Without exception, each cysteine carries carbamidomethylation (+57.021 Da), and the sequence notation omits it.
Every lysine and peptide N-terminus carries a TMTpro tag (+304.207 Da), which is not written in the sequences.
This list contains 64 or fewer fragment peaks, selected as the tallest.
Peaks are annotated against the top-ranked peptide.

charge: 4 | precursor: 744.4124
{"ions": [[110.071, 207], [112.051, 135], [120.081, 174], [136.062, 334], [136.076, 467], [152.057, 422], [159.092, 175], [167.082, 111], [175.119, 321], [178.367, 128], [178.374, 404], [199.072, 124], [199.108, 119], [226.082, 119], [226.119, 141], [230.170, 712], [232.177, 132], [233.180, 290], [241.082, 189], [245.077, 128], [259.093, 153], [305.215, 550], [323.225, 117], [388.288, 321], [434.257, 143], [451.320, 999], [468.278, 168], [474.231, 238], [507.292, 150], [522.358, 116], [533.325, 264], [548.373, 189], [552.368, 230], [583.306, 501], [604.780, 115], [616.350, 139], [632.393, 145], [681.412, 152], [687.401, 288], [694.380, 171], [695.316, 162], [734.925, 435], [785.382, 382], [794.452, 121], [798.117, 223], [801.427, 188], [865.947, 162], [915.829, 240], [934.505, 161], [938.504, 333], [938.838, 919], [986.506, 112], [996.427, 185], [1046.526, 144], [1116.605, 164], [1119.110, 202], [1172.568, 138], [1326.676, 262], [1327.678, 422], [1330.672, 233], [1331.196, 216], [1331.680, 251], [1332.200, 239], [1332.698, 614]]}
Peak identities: 451.320 (y1), 552.368 (y2), 681.412 (y3), 687.401 (y6(2+)), 794.452 (y8(2+)), 798.117 (y12(3+)), 468.278 (b1), 583.306 (b2), 694.380 (b6(2+)), 801.427 (b8(2+)), 865.947 (b9(2+)), 136.076 (imm. Y), 159.092 (imm. W), 305.215 (whole tag)
Likeliest peptide: YDGKWEVDEMKETK
Estimated probability: 0.99
Chemical formula: C109[13C]28H216N22[15N]8O39S; Theoretical neutral mass: 2973.6264 Da; Intensity explained: 27%; Backbone bonds with an ion: 8 of 13; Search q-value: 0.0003; From protein: Calnexin (Canx, P35564); Position in protein: 101-114; Species: Mus musculus; Precursor neutral mass: 2973.620 Da; Order taken from the database: G3-E6, V7-D8, M10-K11

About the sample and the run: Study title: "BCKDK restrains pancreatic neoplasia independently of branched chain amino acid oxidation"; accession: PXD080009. This one is from Mus musculus. Sample conditions: material: pancreas tissue; extract: phosphopeptide enrichment (Fe-NTA). Proteins were proteolysed with trypsin. Precursors were fragmented using HCD; instrument: Orbitrap Fusion Lumos.